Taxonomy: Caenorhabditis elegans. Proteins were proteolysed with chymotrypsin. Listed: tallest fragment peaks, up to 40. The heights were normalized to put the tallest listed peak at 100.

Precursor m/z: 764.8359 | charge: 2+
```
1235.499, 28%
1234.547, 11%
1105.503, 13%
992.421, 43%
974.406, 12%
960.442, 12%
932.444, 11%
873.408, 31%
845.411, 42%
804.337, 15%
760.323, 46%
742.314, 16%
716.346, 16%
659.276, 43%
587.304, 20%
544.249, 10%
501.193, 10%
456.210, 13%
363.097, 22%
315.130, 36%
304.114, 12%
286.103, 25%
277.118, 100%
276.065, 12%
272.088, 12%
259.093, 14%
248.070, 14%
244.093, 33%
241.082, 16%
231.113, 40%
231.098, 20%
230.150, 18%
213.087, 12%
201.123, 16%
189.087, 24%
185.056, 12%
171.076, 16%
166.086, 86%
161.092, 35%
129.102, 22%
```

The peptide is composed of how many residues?
13 amino acid residues.

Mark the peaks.
a(2) = 161.092; y(1) = 166.086; b(2)-H2O = 171.076; b(2) = 189.087; TE-H2O internal = 213.087; TK internal = 230.150; TE internal = 231.098; EE-H2O internal = 241.082; EE internal = 259.093; y(2)-H2O = 277.118; b(3)-H2O = 286.103; b(3) = 304.114; b(5)-H2O = 501.193; b(10)-H2O^2+ = 544.249; b(9)-H2O = 974.406; b(9) = 992.421; b(10) = 1105.503; b(11) = 1234.547

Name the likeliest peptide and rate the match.
TSDNTETKDIEEF
How sure: 99%

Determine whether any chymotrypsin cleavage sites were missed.
Count: 0.

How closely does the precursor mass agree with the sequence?
m/z (calc) = 764.8361; error = -0.3 ppm.

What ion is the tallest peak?
m/z 277.118 is assigned as y(2)-H2O, that is, the last 2 residues (EF), charge 1+ after loss of water.